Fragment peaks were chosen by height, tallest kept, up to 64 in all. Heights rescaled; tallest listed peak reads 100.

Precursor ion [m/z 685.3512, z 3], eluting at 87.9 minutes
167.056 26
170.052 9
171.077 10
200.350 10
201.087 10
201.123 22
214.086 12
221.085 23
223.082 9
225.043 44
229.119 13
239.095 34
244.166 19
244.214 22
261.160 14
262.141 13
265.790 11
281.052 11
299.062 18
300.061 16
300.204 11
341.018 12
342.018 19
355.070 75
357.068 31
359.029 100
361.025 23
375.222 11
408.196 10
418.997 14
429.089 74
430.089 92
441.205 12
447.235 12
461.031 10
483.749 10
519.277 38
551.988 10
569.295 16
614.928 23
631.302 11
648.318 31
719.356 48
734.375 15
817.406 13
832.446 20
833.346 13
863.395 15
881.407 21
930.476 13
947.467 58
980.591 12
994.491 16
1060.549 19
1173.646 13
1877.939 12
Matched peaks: 947.47 y9, 719.36 y7, 519.28 y5, 648.32 y6, 881.41 b7, 832.45 y8, 1060.55 y10, 994.49 b8, 569.30 b5-H2O, 863.40 b7-H2O, 734.38 b6, 817.41 b7-CH4SO, 262.14 y2, 1173.65 y11, 441.21 b7++, 375.22 y3, 631.30 y6-NH3, 408.20 int IFM[Oxidation]
Match: EKDTIFM[Oxidation]ILDLAEGSLDK - very high, 99%
Molecular formula: C90H148N20O32S
Theoretical neutral mass: 2053.0289 Da
Mass error: +1.4 ppm
Share of listed intensity explained: 30%
Protein: Protein kinase, putative (EHI_140320, C4M480)
Protein's organism: Entamoeba histolytica
Residues whose order the peaks leave open: E1-F6, G14-S15, D17-K18

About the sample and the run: Sampled organism(s): Entamoeba histolytica HM-1:IMSS. The sample: strain: HM-1:IMSS; material: trophozoites; genotype: HA-EhRacM overexpression; treatment: DSP crosslinking; medium: BIS medium; extract: anti-HA co-immunoprecipitation eluate. Enzymatic digestion was performed using trypsin. Instrument of acquisition: Orbitrap Fusion Lumos.